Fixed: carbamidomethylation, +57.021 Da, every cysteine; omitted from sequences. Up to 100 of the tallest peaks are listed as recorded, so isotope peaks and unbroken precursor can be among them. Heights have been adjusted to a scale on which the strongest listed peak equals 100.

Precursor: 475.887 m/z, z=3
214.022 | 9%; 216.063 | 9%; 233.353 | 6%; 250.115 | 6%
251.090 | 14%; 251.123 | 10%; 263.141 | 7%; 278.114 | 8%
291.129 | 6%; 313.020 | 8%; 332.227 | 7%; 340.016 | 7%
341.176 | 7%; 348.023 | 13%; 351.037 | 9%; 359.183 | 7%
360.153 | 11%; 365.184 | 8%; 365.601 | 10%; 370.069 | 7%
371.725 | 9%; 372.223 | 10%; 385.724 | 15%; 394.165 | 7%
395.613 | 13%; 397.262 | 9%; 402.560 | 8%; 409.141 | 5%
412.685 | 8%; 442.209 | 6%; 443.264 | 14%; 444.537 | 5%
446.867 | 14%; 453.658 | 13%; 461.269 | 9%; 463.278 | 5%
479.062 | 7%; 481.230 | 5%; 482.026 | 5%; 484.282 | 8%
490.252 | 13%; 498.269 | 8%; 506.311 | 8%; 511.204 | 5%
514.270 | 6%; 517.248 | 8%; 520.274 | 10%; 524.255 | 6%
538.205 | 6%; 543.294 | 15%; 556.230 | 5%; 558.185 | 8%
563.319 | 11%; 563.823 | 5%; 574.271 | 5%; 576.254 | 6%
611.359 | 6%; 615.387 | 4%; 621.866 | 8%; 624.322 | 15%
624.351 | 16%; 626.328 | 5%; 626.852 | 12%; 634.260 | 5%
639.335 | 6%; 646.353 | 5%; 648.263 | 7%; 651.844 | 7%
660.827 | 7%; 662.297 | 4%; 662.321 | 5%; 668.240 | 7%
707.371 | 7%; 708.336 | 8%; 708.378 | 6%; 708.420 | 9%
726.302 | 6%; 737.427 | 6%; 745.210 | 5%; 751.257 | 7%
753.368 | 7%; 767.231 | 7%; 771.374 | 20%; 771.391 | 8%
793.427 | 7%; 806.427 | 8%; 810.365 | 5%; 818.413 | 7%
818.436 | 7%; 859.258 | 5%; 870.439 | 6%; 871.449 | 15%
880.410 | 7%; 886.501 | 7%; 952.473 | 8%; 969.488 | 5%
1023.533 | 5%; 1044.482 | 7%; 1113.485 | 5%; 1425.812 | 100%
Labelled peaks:
* 332.227 = y3 +GKK
* 461.269 = y4 +E
* 624.322 = y5 +Y
* 771.374 = y6 +M[+15.9949]
* 870.439 = y7 +V
* 517.248 = y8++ +Y
* 574.271 = y9++ +N
* 556.230 = b4
* 443.264 = y4-H2O
* 707.371 = y6-CH4SO
* 753.368 = y6-H2O
* 538.205 = b4-H2O
* 251.123 = a2
* 708.378 = y6-CH4SO 13C
Matches: {"FMNYVM[+15.9949]YEGKK": "very likely, 90%"}
Modified residues: oxidation on M6
Molecular formula: C65H96N14O18S2
Monoisotopic mass: 1424.6468 Da
Share of listed intensity explained: 14%
Bonds covered: 7 of 10
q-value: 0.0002
Precursor neutral mass: 1424.639 Da

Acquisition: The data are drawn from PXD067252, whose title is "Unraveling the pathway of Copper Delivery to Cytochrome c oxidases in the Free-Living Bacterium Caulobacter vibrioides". Species of origin: Caulobacter vibrioides NA1000. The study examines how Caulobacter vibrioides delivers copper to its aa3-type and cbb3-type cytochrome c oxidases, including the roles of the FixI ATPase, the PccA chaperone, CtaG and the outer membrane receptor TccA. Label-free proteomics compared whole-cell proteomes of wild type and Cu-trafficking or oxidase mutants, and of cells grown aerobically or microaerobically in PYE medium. The sample: strain: NA1000; material: whole cells. Digestion protease: trypsin. Analysis was carried out on timsTOF Pro.